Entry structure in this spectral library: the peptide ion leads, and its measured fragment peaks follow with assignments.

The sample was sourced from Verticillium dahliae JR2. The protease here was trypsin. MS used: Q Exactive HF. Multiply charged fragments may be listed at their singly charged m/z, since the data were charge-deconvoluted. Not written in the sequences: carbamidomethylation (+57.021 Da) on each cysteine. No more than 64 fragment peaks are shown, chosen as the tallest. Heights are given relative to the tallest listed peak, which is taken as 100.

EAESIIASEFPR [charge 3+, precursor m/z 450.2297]
97.922	11
102.056	21 "a1"
120.081	50 "F immonium"
129.102	24
155.082	45
171.076	14
175.119	23 "y1"
183.077	16 "b2-H2O"
187.144	17
189.087	22 "int ES-CO"
199.071	24 "int ES-H2O"
201.088	13 "b2"
201.125	12 "int SI"
202.719	9
204.135	40
217.082	16 "int ES"
222.472	38
255.145	61 "y2-NH3"
272.171	42 "y2"
300.870	18
312.121	13 "b3-H2O"
317.216	12
329.181	12
336.892	20
354.907	24
362.025	22
364.025	53
381.140	24
387.204	13
399.152	38 "b4-H2O"
413.879	16
414.863	20
416.285	13
419.241	92 "y3"
482.964	11
484.236	14
486.296	11
512.239	14 "b5-H2O"
548.279	23 "y4"
635.310	75 "y5"
688.348	15 "y6-H2O"
706.352	100 "y6"
787.399	12
Probability: 99%

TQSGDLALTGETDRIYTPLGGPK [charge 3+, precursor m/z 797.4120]
169.061	3
177.102	41
178.050	7
185.129	2 "int LA"
186.087	7
195.076	40
202.118	7 "a2"
212.103	14 "b2-H2O"
213.087	7 "b2-NH3"
222.469	5
226.155	7 "y2-H2O"
230.114	79 "b2"
244.166	25 "y2"
260.087	11 "int SGD"
260.197	13
282.108	7
286.140	2 "int GDL"
300.118	3 "b3-NH3"
301.187	15 "y3"
306.145	34
317.146	12 "b3"
334.140	17
345.176	3
355.158	2
358.207	34 "y4"
371.121	5
373.172	3 "int SGDL"
411.116	3
426.197	3
436.146	3
444.208	10
456.210	3
471.185	5 "b5-H2O"
507.193	2
551.325	2 "y10++"
568.344	38 "y6"
584.267	2 "b6-H2O"
669.390	11 "y7"
772.467	5
774.450	3
832.454	7 "y8"
860.456	6
872.533	5
951.527	11 "y18++"
985.619	3
1037.546	12 "y20++"
1086.663	13
1101.638	7 "y10"
1258.719	29
1317.701	3 "y12"
1333.661	9
1388.773	5
1446.734	6
1503.776	15 "y14"
1562.066	3
1592.858	49
1593.771	3
1604.824	30 "y15"
1717.914	33 "y16"
1788.949	37 "y17"
1903.032	13
2017.046	8 "y19"
2143.090	5 "y21-H2O"
2161.115	100 "y21"
Probability: 99%